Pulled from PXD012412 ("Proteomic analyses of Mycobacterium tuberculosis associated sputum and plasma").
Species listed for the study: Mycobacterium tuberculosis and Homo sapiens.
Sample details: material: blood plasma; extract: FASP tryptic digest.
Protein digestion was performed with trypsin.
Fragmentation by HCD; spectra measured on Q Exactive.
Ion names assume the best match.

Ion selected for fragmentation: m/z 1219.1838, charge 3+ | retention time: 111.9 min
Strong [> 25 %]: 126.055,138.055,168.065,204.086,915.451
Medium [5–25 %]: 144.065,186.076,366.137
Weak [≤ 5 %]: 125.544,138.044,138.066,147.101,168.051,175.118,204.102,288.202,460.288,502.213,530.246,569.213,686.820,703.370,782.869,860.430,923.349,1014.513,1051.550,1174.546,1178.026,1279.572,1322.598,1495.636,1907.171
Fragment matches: ox HexNAc fragment = 138.055, ox HexNAc fragment = 144.065, ox HexNAc-2H2O = 168.065, y1 = 175.118, ox HexNAc-H2O = 186.076, ox HexNAc = 204.086, y2 = 288.202, ox HexHexNAc = 366.137, y4 = 460.288, y6 = 703.370, b8 = 860.430, y8 = 915.451, y9 = 1014.513, y10 = 1174.546, Y0++ = 1178.026, Y1++ = 1279.572, y13 = 1495.636
Best hit: GLTFQQN(HexNAc4Hex3)ASSM(ox)C(cam)VPDQDTAIR as its M+2 isotope [probable, 90%]
PTMs: an N-glycan of composition HexNAc4Hex3 on N7, oxidation on M11 and carbamidomethylation on C12
Calculated mass: 3652.5391 Da
Intensity explained: 81%
Bond coverage: 8 of 20
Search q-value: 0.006